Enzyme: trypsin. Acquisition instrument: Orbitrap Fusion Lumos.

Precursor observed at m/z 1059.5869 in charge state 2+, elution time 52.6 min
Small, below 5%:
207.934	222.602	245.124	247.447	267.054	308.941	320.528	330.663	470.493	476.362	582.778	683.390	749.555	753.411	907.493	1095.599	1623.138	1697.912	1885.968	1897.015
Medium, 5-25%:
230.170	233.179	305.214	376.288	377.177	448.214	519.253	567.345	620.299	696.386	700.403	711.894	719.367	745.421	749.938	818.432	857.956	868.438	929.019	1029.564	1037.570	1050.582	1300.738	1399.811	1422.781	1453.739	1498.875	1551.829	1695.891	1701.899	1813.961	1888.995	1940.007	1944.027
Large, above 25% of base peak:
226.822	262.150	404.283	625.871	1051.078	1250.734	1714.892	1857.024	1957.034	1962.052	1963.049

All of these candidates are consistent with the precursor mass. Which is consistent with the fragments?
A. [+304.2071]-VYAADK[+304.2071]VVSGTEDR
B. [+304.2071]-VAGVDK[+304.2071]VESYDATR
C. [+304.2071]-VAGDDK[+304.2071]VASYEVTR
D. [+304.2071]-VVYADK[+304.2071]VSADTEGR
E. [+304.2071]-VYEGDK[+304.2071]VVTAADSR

E, namely [+304.2071]-VYEGDK[+304.2071]VVTAADSR.

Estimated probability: 0.99
Identified fragments:
262.150,y2
1857.024,b12
404.283,b1
1250.734,y9
1051.078,p-NH3^2
1714.892,y13
625.871,y9^2
868.438,b5
696.386,b3
1422.781,y11
376.288,a1
1050.582,p-H2O^2
620.299,y6
1399.811,b7
567.345,b2
1498.875,b8
305.214,intact tag
719.367,y7
929.019,b12^2
1551.829,y12
1300.738,b6
749.938,b8^2
448.214,y4
857.956,y13^2
377.177,y3
818.432,y8
519.253,y5
711.894,y11^2
700.403,b7^2
245.124,y2-NH3
683.390,y10^2
753.411,b4